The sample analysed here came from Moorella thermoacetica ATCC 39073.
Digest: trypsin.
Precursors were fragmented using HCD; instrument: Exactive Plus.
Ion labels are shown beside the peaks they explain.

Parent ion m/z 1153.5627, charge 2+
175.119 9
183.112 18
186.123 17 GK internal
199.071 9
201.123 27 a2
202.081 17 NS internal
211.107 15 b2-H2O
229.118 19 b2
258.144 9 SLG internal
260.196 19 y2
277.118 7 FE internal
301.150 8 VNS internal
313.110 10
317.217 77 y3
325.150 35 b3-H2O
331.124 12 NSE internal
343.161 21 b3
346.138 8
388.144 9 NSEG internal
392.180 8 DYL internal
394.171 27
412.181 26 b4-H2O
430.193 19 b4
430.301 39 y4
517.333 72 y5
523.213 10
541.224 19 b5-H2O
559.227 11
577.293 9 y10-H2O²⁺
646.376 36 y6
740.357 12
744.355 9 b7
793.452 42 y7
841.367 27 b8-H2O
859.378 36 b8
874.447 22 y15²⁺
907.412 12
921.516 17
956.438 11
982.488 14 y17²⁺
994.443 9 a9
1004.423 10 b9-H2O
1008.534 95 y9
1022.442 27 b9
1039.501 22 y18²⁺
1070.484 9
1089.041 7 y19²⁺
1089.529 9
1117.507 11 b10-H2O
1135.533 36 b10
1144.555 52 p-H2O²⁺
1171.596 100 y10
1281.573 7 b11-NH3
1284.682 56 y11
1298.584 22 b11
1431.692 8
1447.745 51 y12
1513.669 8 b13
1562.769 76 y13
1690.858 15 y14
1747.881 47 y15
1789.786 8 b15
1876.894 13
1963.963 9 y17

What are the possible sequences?
EVNSEGKDYLYSQFESLGLK (99%)

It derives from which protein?
Histidinol-phosphate aminotransferase (hisC, Q2RL44), residues 302 to 321; number of other genes with the same peptide: 1.

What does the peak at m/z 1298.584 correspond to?
The peak at m/z 1298.584 belongs to b11, i.e. the first 11 residues (EVNSEGKDYLY), charge 1+.

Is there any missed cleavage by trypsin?
1; cleavage was missed after K7.

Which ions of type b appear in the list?
b2, b3, b4, b7, b8, b9, b10, b11, b13 and b15.